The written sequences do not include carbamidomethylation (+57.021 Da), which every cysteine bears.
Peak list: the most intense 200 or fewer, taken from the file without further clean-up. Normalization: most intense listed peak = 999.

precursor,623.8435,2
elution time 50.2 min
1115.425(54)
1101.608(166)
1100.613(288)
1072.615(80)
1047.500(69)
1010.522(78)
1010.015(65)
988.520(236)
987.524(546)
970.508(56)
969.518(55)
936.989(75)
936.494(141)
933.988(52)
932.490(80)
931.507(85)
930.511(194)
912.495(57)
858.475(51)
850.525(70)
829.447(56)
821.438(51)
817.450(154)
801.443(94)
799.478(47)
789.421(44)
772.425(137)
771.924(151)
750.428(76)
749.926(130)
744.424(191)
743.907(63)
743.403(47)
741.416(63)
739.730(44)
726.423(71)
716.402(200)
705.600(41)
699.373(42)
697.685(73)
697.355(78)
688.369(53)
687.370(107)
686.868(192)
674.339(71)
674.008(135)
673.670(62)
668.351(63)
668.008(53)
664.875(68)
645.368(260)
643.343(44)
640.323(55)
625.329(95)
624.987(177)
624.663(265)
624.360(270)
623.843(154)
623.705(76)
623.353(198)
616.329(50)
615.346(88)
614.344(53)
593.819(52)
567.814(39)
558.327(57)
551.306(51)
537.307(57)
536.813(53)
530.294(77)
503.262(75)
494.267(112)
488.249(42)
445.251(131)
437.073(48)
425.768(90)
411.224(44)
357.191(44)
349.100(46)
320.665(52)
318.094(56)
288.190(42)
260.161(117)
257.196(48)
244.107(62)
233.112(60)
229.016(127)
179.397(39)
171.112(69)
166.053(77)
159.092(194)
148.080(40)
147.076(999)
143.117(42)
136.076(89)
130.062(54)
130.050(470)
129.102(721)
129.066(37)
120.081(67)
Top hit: KKSADTLWGIQ 99%
Mods: none; Calculated monoisotopic mass: 1245.6717 Da; Error: +0.6 ppm; Explained intensity: 38%; Bonds covered: 6 of 10; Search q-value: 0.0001; Taxon: Homo sapiens; Measured neutral mass: 1245.672 Da; Residues the ladder does not order: S3-D5, T6-L7
Peaks accounted for: y1 147.076, b9 987.524, y1-NH3 130.050, b10 1100.613, b9 M+1 988.520, Imm-W 159.092, b8 930.511, b7 744.424, b10 M+1 1101.608, parent²⁺ 623.843, y2 260.161, b9²⁺ 494.267, b8 M+1 931.507, a10 1072.615, b5 530.294, y4 503.262, b7-H2O 726.423, b8-H2O 912.495, b9-NH3 970.508, b9-H2O 969.518, b2 257.196, internal LWG 357.191, y1 M+1 148.080, y1-H2O 129.066

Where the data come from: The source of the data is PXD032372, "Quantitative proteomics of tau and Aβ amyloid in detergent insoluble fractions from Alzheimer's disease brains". The sample derives from Homo sapiens. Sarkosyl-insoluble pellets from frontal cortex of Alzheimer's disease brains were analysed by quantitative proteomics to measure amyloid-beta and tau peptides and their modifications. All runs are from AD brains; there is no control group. Digestion was done with Lys-N. Fragmentation: HCD; instrument: Orbitrap Eclipse.